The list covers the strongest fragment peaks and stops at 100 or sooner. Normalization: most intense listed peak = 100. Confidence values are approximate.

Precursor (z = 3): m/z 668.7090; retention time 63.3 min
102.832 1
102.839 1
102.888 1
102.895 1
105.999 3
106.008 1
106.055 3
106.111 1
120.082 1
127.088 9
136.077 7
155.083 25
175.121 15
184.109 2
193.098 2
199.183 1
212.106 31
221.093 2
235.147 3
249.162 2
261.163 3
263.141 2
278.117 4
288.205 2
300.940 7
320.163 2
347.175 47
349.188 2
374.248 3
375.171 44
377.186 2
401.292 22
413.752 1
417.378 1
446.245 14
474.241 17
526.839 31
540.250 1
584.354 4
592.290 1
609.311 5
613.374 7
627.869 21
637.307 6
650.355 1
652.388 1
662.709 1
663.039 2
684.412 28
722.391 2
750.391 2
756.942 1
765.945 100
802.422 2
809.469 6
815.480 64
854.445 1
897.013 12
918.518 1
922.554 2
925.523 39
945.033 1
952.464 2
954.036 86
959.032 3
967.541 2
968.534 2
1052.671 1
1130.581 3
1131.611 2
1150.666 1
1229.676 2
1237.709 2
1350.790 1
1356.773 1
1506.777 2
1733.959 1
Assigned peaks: y1 +R at 175.121 | y2 +L at 288.205 | y3 +I at 401.292 | y5 +PD at 613.374 | y7(2+) +GR at 413.752 | y9 +LL at 1052.671 | y9(2+) at 526.839 | y10(2+) +D at 584.354 | y11(2+) +S at 627.869 | y12(2+) +L at 684.412 | y13(2+) +Y at 765.945 | y14(2+) +V at 815.480 | y15(2+) +Y at 897.013 | y16(2+) +G at 925.523 | y17(2+) +G at 954.036 | b2 +PG at 155.083 | b3 +G at 212.106 | b4 +Y at 375.171 | b5 +V at 474.241 | b6 +Y at 637.307 | b7 +L at 750.391 | b15(2+) at 802.422 | y7-17 at 809.469 | y8-17 at 922.554 | y10-17 at 1150.666 | y11-17 at 1237.709 | y12-17 at 1350.790 | y13-18(2+) at 756.942 | y17-18(2+) at 945.033 | a2 at 127.088 | a3 at 184.109 | a4 at 347.175 | a5 at 446.245 | a6 at 609.311 | a7 at 722.391 | p-18(3+) at 662.709 | p-17(3+) at 663.039 | GY-28 internal at 193.098 | GY internal at 221.093 | YV-28 internal at 235.147 | YV internal at 263.141 | GGY internal at 278.117 | GYV internal at 320.163 | GGYV internal at 377.186 | imm Y at 136.077
Ranking:
1. PGGYVYLSDLLGRPDILR 0.99
Molecular formula: C92H146N24O26
Monoisotopic mass: 2003.0840 Da
Precursor mass error: +10.5 ppm
Share of listed intensity explained: 92%
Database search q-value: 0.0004
Observed mass: 2003.105 Da

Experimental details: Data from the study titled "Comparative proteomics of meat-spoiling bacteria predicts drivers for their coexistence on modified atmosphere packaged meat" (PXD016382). Experimental condition: material: bacterial cells; medium: meat simulation medium; time: exponential growth phase. enzyme=trypsin. MS instrument: Q Exactive HF-X | fragmentation: HCD.